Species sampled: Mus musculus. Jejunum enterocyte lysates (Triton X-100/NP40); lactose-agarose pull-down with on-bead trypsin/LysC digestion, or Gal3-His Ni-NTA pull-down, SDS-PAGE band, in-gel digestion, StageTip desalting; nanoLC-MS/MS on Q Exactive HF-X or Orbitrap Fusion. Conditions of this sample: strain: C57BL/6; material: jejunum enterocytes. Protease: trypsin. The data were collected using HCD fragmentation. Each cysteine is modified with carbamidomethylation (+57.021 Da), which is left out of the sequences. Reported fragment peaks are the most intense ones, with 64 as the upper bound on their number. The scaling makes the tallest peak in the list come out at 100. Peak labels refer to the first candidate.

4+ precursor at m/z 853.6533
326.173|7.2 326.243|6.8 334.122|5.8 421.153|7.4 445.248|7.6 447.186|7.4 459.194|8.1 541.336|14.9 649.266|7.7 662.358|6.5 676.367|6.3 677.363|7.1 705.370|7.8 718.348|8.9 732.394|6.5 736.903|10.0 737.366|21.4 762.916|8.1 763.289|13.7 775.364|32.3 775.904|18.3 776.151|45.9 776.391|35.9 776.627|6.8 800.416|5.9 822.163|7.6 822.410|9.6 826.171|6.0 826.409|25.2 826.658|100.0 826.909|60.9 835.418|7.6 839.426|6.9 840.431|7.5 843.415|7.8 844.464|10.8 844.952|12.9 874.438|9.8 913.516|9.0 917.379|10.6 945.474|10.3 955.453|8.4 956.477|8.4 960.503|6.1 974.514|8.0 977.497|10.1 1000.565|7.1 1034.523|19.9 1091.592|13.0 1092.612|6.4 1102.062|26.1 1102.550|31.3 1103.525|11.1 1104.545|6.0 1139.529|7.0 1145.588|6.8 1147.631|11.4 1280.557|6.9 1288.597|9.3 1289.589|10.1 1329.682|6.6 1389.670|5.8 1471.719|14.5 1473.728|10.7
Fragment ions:
445.248 y4+
718.348 y7+ +GTD
775.364 y8+ +G
874.438 y9+ +V
945.474 y10+ +A
1145.588 y12+ +TV
1471.719 y16+
1102.062 y23++
334.122 b2+ +(+26.02)-CF
421.153 b3+ +S
649.266 b5+ +ID
917.379 b8+ +NPG
Assignment: (+26.02)-CFSIDNPGYEPEVVAVHPGGDTVAVGGTDGNVR
ID confidence: about even
Close rivals: none in contention
Neutral mass: 3410.584 Da